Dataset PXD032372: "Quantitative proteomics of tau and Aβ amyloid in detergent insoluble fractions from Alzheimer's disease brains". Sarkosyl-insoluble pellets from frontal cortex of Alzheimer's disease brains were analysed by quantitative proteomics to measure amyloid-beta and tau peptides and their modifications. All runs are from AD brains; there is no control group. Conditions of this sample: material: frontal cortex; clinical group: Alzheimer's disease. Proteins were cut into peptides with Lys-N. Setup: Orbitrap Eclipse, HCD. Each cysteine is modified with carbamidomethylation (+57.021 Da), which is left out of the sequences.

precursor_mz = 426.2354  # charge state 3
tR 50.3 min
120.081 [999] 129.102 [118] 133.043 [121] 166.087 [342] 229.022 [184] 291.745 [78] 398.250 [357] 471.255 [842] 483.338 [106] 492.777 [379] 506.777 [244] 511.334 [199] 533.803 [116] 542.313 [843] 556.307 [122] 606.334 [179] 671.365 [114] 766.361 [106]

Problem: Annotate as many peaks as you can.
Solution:
120.081: immonium F
133.043: immonium C(cam)
166.087: y1
398.250: b4
471.255: b8++
483.338: a5
506.777: b9++
511.334: b5
556.307: b10++
606.334: y5
671.365: b6
766.361: y6

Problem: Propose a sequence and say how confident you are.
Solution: RIAGLCNRAVF (prob. 99%)

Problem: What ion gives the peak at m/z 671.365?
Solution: Identity of m/z 671.365: b6 - the first 6 residues (RIAGLC), charge 1+.

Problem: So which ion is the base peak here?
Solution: That's immonium F at m/z 120.081, in other words the immonium ion of phenylalanine.